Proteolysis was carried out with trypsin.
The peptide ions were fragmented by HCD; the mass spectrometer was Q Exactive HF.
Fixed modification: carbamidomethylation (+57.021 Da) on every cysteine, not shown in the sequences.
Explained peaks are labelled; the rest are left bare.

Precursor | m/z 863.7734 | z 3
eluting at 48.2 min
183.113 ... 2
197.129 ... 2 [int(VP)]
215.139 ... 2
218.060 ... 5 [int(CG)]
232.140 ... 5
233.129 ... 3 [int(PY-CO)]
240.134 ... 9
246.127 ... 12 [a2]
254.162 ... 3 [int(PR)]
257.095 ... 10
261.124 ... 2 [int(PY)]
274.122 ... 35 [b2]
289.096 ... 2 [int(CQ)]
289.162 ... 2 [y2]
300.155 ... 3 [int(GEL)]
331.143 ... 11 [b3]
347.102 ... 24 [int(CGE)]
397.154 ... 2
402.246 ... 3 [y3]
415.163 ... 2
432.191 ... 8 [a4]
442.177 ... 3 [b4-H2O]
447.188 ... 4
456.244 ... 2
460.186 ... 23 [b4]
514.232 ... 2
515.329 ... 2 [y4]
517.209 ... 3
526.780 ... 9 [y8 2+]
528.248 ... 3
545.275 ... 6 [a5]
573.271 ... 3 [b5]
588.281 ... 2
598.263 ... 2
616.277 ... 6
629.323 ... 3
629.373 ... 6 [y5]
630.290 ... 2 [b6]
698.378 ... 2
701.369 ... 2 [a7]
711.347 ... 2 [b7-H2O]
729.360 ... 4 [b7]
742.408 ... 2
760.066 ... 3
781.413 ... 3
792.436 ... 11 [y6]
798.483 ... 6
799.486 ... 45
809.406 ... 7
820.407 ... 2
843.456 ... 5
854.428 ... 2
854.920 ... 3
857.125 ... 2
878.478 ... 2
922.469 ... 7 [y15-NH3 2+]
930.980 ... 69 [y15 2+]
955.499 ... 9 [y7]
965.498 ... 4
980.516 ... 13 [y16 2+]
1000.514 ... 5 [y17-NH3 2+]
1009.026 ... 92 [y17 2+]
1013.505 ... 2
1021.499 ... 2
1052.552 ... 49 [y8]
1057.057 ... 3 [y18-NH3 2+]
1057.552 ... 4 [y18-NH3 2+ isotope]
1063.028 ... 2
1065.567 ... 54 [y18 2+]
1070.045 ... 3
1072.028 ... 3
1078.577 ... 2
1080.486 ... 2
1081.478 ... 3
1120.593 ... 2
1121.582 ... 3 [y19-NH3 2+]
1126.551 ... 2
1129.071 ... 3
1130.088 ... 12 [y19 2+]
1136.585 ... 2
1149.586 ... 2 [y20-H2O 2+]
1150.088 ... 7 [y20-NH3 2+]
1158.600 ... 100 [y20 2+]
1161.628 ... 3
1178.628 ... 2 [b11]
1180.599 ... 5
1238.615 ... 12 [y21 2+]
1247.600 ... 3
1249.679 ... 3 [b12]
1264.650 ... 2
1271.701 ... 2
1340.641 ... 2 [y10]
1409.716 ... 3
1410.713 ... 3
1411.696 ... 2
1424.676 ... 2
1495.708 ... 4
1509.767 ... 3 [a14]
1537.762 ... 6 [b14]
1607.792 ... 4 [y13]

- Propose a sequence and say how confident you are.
  LCGELGVPRPVACQPYYNLLNR [near certain]

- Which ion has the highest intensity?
  m/z 1158.600 = y20 2+; the last 20 residues (GELGVPRPVACQPYYNLLNR), charge 2+.

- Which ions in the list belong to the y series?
  y2, y3, y4, y5, y6, y7, y8, y10, y13, y15, y16, y17, y18, y19, y20 and y21.

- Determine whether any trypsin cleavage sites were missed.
  The peptide contains none.